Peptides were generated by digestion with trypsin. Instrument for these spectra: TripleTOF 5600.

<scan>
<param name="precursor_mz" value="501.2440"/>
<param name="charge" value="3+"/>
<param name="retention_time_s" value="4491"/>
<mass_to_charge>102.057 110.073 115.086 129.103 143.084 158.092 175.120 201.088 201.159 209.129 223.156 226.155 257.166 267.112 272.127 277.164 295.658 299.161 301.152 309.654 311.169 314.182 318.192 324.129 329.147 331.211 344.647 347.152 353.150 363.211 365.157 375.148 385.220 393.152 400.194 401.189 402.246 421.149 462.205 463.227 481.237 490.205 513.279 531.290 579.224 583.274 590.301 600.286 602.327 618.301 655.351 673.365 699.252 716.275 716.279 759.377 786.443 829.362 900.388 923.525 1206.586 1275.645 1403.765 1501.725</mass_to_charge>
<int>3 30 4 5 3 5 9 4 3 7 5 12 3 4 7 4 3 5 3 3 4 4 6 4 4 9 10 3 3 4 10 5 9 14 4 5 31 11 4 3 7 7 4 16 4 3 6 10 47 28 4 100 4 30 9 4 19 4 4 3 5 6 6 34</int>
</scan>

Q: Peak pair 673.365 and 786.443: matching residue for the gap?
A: The observed gap, 113.078, agrees with the residue mass of leucine or isoleucine (L/I), 113.084.

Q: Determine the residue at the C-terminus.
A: R, arginine.

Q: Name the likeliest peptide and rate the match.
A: KPS[+79.9663]GEHIAAEAGVR (0.99)

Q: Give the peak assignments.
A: y1 at 175.120 | y3 at 331.211 | y4 at 402.246 | y5 at 531.290 | y6 at 602.327 | y7 at 673.365 | y8 at 786.443 | b2 at 226.155 | b3 at 393.152 | b5 at 579.224 | b6 at 716.275 | b7 at 829.362 | b8 at 900.388 | y1-NH3 at 158.092 | y2-NH3 at 257.166 | y3-NH3 at 314.182 | y4-NH3 at 385.220 | y5-H2O at 513.279 | y7-H2O at 655.351 | y13-H3PO4 at 1275.645 | b2-NH3 at 209.129 | b3-H2O at 375.148 | b5-H3PO4 at 481.237 | b6-H3PO4 at 618.301 | b6-NH3 at 699.252 | b6-H3PO4++ at 309.654 | a3 at 365.157 | parent at 1501.725 | AE internal at 201.088 | AAE internal at 272.127 | GEH internal at 324.129 | AEAG internal at 329.147 | immonium E at 102.057 | immonium H at 110.073

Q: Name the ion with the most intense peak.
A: m/z 673.365 is assigned as y7, that is, the last 7 residues (AAEAGVR), charge 1+.

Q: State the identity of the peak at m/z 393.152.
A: m/z 393.152 is b3: the first 3 residues (KPS), charge 1+.

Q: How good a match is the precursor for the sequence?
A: With a calculated m/z of 501.2435, the error comes to +1.0 ppm.

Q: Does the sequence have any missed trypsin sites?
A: None were missed.